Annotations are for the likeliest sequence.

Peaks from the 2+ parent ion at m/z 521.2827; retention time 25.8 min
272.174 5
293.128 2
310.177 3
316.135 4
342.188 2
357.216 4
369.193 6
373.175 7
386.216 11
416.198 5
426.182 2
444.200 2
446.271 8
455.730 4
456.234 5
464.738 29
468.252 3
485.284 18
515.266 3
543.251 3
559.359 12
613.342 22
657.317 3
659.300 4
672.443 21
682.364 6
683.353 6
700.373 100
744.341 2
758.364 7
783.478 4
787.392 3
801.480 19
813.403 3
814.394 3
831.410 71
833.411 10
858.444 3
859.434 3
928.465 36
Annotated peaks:
y2: 272.17
internal PMS: 316.14
b3: 342.19
y3-NH3: 369.19
y3: 386.22
y8-H2O 2+: 455.73
y8 2+: 464.74
y4-NH3: 468.25
y4: 485.28
y5: 613.34
y6-H2O: 682.36
y6-NH3: 683.35
y6: 700.37
y7-H2O: 813.40
y7-NH3: 814.39
y7: 831.41
y8: 928.47
Likeliest peptide: IPMSQVNPR [0.99]
Calculated mass: 1040.5437 Da; Precursor mass error: +6.9 ppm; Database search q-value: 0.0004; Protein match: Sodium/potassium-transporting ATPase subunit alpha-2 (ATP1A2, P50993); Residues: 647-655; Taxon: Homo sapiens; Neutral mass: 1040.551 Da; Residues whose order the peaks leave open: P8-R9

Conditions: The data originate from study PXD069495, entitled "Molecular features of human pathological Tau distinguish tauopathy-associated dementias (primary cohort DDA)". Organism(s): Homo sapiens. Enzyme: trypsin. What were the spectra measured on? timsTOF Pro.